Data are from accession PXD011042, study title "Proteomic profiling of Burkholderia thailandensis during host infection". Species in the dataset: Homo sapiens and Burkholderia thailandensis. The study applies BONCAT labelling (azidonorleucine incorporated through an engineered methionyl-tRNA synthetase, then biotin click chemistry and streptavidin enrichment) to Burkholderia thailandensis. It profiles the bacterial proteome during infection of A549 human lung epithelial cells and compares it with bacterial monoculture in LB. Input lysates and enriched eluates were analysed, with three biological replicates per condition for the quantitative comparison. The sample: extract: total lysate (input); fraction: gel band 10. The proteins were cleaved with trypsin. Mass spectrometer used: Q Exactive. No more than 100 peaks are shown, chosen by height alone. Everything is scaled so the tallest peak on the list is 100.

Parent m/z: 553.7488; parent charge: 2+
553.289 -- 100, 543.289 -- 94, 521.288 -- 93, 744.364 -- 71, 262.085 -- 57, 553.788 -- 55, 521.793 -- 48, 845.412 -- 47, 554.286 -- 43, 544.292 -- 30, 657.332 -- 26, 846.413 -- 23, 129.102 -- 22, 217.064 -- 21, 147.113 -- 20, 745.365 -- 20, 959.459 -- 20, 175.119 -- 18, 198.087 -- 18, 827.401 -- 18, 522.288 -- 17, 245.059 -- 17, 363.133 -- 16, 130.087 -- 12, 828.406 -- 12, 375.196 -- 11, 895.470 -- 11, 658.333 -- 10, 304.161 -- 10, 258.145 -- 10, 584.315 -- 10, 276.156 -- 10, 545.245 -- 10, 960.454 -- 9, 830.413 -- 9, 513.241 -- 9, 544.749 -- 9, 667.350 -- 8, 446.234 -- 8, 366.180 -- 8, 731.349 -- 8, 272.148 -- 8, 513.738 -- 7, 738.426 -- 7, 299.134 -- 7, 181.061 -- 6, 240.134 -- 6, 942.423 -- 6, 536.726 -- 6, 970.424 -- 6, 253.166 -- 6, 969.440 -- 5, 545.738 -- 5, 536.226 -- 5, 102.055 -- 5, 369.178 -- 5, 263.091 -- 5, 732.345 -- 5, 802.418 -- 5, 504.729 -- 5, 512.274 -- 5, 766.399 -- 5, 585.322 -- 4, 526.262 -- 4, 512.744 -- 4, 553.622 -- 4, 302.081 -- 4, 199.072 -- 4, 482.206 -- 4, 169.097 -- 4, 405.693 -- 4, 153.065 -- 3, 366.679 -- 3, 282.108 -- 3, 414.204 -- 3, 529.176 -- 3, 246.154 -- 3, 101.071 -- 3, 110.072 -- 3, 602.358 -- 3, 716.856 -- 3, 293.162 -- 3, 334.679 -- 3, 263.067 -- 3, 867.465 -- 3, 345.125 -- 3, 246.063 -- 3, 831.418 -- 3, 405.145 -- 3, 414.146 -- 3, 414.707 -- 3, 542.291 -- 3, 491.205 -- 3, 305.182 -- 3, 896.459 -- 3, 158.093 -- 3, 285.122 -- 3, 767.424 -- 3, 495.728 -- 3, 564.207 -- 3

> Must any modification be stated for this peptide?
Yes. On the peptide: oxidation on M1.

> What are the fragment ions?
- y1, 175.119
- y2, 304.161
- y3, 375.196
- y4, 446.234
- y5, 543.289
- y5 2+, 272.148
- y6, 657.332
- y7, 744.364
- y8, 845.412
- y9, 959.459
- b2, 262.085
- b3, 363.133
- b5, 564.207
- y1-NH3, 158.093
- y5-NH3, 526.262
- y8-H2O, 827.401
- y8-H2O 2+, 414.204
- y9-NH3, 942.423
- b2-CH4SO, 198.087
- b2-NH3, 245.059
- b3-CH4SO, 299.134
- b3-H2O, 345.125
- precursor-H2O 2+, 544.749
- int PA, 169.097
- int PAA, 240.134
- int PAAE, 369.178
- imm(E), 102.055
- b2-NH3 M+1, 246.063
- b2 M+1, 263.091
- y8-H2O 2+ M+1, 414.707
- y5 M+1, 544.292
- y6 M+1, 658.333
- y7 M+1, 745.365
- y8-H2O M+1, 828.406
- y8 M+1, 846.413
- y9 M+1, 960.454

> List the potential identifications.
M(ox)NTSNPAAER
Assignment confidence: 99%
Close rivals: nothing close

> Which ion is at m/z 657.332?
It is y6 at m/z 657.332: the last 6 residues (NPAAER), charge 1+.

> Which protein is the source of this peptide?
Hsp20/alpha crystallin family protein (C7S16_0141, A0AAW9CWY4, Burkholderia thailandensis), residues 1 to 10.